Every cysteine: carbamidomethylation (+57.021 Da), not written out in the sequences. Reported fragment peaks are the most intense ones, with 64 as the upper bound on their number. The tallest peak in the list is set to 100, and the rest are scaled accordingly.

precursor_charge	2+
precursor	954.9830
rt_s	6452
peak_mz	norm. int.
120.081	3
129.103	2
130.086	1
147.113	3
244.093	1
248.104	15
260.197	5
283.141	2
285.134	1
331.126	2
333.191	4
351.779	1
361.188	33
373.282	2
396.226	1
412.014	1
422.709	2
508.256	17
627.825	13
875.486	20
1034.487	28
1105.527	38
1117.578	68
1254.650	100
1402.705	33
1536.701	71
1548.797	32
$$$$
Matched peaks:
120.081	Imm-F
129.103	y1-H2O
130.086	y1-NH3
147.113	y1
244.093	internal NE
248.104	b2
260.197	y2
285.134	internal FH
331.126	internal SNE
333.191	a3
361.188	b3
373.282	y3
508.256	b4
627.825	y11 2+
875.486	y8
1034.487	b8
1105.527	b9
1117.578	y10
1254.650	y11
1536.701	b13
1548.797	y13
Possible sequences:
1. [Carbamyl]-GFLFFHNQATSNEIIK	0.85
Elemental formula: C88H129N23O25
Monoisotopic mass: 1907.9530 Da
Matched intensity: 92%
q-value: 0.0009
From protein: Olfactomedin-like protein 1 (OLFML1, Q6UWY5)
Protein positions: 223-238
Observed mass: 1907.951 Da

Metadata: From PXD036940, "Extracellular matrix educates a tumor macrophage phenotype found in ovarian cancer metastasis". The sample comes from Homo sapiens. Sample conditions: clinical group: ovarian cancer metastasis; extract: ECM enrichment, urea solubilization, trypsin digest. Proteolytic enzyme: trypsin. Tandem mass spectra were obtained on Q Exactive.